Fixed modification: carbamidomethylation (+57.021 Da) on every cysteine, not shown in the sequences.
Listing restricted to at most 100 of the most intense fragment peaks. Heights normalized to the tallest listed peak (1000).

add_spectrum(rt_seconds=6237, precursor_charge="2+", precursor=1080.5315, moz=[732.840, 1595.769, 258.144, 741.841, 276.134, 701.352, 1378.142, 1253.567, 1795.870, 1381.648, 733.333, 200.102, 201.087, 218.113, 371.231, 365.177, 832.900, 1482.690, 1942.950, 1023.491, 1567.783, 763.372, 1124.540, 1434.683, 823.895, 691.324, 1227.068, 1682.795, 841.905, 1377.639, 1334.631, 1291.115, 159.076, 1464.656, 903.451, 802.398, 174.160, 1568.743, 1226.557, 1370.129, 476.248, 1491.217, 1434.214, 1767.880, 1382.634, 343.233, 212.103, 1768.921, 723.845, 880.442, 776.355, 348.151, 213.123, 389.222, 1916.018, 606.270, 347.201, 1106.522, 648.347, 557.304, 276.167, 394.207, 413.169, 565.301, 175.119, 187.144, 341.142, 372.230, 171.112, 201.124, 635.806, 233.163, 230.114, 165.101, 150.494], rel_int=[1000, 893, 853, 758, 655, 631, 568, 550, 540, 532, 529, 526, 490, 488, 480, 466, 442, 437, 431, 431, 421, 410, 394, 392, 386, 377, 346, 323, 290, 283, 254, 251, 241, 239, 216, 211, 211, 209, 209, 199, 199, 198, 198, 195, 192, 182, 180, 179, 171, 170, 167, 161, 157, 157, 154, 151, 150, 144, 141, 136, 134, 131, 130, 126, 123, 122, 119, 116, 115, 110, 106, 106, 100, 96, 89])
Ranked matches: {"AVTGYRDPYTEQTISLFQA": "99%"}
Mods: none
Elemental formula: C97H146N24O32
Calculated monoisotopic mass: 2159.0535 Da
Mass error: -2.3 ppm
Cleavages seen: 12 of 18
Observed mass: 2159.048 Da
Order not shown by the fragments: A1-V2, T3-R6, P8-Y9, Q18-A19
Marked peaks:
m/z 159.076: internal TG
m/z 171.112: b(2)
m/z 200.102: y(2)-H2O
m/z 201.087: y(2)-NH3
m/z 201.124: internal VT
m/z 212.103: internal QT-H2O
m/z 218.113: y(2)
m/z 230.114: internal QT
m/z 258.144: internal VTG
m/z 276.134: internal FQ
m/z 348.151: y(3)-NH3
m/z 365.177: y(3)
m/z 476.248: internal SLFQ
m/z 565.301: y(5)
m/z 648.347: b(6)
m/z 691.324: b(12)²⁺
m/z 732.840: b(13)-H2O²⁺
m/z 733.333: b(13)-NH3²⁺
m/z 741.841: b(13)²⁺
m/z 763.372: b(7)
m/z 832.900: b(15)-H2O²⁺
m/z 841.905: b(15)²⁺
m/z 1023.491: b(9)
m/z 1106.522: b(10)-H2O
m/z 1124.540: b(10)
m/z 1253.567: b(11)
m/z 1381.648: b(12)
m/z 1464.656: b(13)-H2O
m/z 1482.690: b(13)
m/z 1567.783: a(14)
m/z 1595.769: b(14)
m/z 1682.795: b(15)
m/z 1767.880: a(16)
m/z 1795.870: b(16)
m/z 1942.950: b(17)

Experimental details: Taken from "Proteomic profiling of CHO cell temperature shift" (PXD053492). Species of origin: Cricetulus griseus. Experimental condition: strain: CHO-K1 (monoclonal antibody producing); material: cells; medium: SFM-II; treatment: temperature shift to 31 °C. The proteins were cleaved with trypsin. Which instrument and fragmentation? Orbitrap Eclipse and HCD.